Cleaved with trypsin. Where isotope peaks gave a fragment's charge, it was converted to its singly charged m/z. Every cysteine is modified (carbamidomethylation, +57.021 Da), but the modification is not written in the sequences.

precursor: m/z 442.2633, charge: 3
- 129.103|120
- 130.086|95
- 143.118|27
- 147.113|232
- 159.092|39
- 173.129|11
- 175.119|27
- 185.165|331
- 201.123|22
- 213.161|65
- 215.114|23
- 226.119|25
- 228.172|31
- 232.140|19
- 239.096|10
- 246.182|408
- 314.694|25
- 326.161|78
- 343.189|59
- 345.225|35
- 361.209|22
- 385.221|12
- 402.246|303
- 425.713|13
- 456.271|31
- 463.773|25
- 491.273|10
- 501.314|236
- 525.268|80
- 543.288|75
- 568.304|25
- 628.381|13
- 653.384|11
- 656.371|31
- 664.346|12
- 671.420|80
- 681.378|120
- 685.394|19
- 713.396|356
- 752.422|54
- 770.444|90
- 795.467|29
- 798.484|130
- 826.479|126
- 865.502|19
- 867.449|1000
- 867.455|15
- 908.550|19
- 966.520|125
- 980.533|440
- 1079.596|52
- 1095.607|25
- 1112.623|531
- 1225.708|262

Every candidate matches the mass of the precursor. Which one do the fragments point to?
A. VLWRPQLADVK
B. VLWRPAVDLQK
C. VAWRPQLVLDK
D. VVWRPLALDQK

A, i.e. VLWRPQLADVK.

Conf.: confident, 99%
Annotation:
| m/z | ion |
|---|---|
| 129.10 | y1-H2O |
| 130.09 | y1-NH3 |
| 147.11 | y1 |
| 159.09 | imm(W) |
| 185.17 | a2 |
| 213.16 | b2 |
| 228.17 | y2-H2O |
| 246.18 | y2 |
| 361.21 | y3 |
| 456.27 | int. LWR |
| 463.77 | y8(2+) |
| 525.27 | int. PQLAD |
| 568.30 | int. WRPQ |
| 752.42 | y7-H2O |
| 770.44 | y7 |
| 1079.60 | b9 |
| 1095.61 | y9-NH3 |
| 1112.62 | y9 |
| 1225.71 | y10 |